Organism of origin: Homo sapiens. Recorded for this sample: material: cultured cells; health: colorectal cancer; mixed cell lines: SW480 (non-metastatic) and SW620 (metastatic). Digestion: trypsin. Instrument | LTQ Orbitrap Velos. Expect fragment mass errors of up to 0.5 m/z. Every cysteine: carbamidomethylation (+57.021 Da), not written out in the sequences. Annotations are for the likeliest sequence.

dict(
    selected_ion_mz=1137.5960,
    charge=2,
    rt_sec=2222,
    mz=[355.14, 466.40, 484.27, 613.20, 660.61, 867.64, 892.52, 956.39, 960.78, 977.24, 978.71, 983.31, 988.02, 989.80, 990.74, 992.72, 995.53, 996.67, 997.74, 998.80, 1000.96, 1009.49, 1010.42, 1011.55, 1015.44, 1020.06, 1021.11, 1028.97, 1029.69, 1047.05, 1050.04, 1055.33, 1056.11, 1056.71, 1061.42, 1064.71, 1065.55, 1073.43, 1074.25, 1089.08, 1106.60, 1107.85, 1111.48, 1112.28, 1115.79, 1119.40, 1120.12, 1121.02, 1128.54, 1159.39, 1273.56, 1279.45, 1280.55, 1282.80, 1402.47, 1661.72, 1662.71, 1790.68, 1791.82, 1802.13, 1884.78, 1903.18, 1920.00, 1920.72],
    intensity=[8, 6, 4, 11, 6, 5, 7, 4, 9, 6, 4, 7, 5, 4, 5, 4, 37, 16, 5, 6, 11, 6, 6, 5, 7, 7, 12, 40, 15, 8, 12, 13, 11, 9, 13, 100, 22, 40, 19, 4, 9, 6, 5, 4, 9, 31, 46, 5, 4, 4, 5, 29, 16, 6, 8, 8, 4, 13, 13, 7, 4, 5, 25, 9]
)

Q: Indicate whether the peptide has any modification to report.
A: No, nothing to report.

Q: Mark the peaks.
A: 355.14 y3 | 484.27 y4 | 613.20 y5 | 995.53 y8 | 1273.56 y10 | 1402.47 y11 | 1009.49 y17^2+ | 1073.43 y18^2+ | 1279.45 b11 | 1661.72 b14 | 1790.68 b15 | 1920.00 b16 | 960.78 b16^2+ | 1028.97 b17^2+ | 892.52 y15-H2O^2+ | 983.31 b9-H2O | 1064.71 b18^2+ or y18-H2O^2+ | 1128.54 precursor-H2O^2+ | 996.67 y8 13C | 1280.55 b11 13C | 1662.71 b14 13C | 1791.82 b15 13C

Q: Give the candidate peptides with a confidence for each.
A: KQSEGLTKEYDRLLEEHAK
Conf.: very high, 99%
Also possible: none in contention

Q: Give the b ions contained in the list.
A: b11, b14, b15, b16 and b17.